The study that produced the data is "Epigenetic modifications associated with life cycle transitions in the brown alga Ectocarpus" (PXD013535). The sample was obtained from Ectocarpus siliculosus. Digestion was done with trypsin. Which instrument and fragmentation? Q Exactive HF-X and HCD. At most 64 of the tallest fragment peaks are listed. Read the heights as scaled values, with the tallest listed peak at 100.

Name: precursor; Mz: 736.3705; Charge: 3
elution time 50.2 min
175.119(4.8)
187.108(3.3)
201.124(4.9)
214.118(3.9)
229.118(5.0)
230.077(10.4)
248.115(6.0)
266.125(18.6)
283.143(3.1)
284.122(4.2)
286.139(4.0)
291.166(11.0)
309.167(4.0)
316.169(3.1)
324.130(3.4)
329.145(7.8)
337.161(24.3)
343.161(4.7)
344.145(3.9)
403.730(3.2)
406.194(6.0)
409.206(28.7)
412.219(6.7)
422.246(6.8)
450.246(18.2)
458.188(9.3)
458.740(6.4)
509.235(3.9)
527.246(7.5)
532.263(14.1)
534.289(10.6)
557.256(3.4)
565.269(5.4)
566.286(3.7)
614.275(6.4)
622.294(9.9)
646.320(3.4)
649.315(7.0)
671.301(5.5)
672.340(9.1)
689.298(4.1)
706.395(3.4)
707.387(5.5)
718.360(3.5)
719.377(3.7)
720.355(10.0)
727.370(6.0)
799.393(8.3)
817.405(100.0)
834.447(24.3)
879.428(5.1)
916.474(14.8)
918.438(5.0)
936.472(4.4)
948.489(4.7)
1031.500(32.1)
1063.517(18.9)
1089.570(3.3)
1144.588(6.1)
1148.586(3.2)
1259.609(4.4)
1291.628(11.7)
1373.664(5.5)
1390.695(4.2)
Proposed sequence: GAHAIN[+0.9840]GLVNDIDVPADKDSGK
Probability: 99%
Other contenders: none
Modified residues: deamidation on N6
Molecular formula: C93H151N27O35
Calculated mass: 2206.0866 Da
Bonds covered: 16 of 21
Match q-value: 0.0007
Protein match: Geranylgeranyl diphosphate reductase, chloroplastic (GGR, D7FRX5)
Order taken from the database: G1-H3, L8-V9, S20-K22
Peaks accounted for: y8+ 817.41 | y10+ 1031.50 | y8++ 409.21 | b4+ 337.16 | b9+ 834.45 | b11+ 1063.52 | b3+ 266.13 | b5+ 450.25 | y9+ 916.47 | b11++ 532.26 | b13+ 1291.63 | y3+ 291.17 | y5+ 534.29 | int ND 230.08 | y7+ 720.36 | b7+ 622.29 | int NDID 458.19 | y8-H2O+ 799.39 | int VND 329.15 | int PADKD 527.25 | y6+ 649.32 | int PADK 412.22 | y9++ 458.74 | int PADKDS 614.28 | y11+ 1144.59 | b3-H2O+ 248.12 | y4+ 406.19 | y13+ 1373.66 | b6+ 565.27 | y17++ 879.43 | int IN[+0.9840] 229.12 | int IN[+0.9840]-CO 201.12 | b10+ 948.49 | int NDI 343.16 | y12+ 1259.61 | b14+ 1390.70 | int PAD 284.12 | int IN[+0.9840]G 286.14 | a4+ 309.17 | int DID 344.15 | int VN 214.12 | b13++ 646.32 | y2-NH3+ 187.11 | b6++ 283.14